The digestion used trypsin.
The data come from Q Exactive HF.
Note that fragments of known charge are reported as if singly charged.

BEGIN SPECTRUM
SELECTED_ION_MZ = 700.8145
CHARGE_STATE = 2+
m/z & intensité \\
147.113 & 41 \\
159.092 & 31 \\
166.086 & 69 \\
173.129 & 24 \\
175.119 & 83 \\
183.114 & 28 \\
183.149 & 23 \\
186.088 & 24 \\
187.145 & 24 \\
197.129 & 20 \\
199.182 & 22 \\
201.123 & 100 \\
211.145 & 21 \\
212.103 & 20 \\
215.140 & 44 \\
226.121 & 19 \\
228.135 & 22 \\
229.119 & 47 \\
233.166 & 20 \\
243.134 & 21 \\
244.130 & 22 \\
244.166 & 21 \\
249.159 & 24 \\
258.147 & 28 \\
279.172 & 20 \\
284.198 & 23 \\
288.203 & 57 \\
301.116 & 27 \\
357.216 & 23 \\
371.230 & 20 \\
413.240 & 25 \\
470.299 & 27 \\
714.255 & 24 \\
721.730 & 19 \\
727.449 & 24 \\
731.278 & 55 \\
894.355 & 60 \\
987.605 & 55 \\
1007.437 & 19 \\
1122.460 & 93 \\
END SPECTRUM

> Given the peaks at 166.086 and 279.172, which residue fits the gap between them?
The gap amounts to 113.086; the matching residue is leucine or isoleucine (L/I) at residue mass 113.084.

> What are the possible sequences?
KDDEENYLDLF
Confidence: 99%
Not ruled out: -

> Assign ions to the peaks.
1122.460 b9; 166.086 y1; 894.355 b7; 731.278 b6; 714.255 b6-NH3; 244.130 b2; 279.172 y2; 226.121 b2-H2O; 1007.437 b8

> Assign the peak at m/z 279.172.
m/z: 279.172 | Ion: y2 | Description: the last 2 residues (LF), charge 1+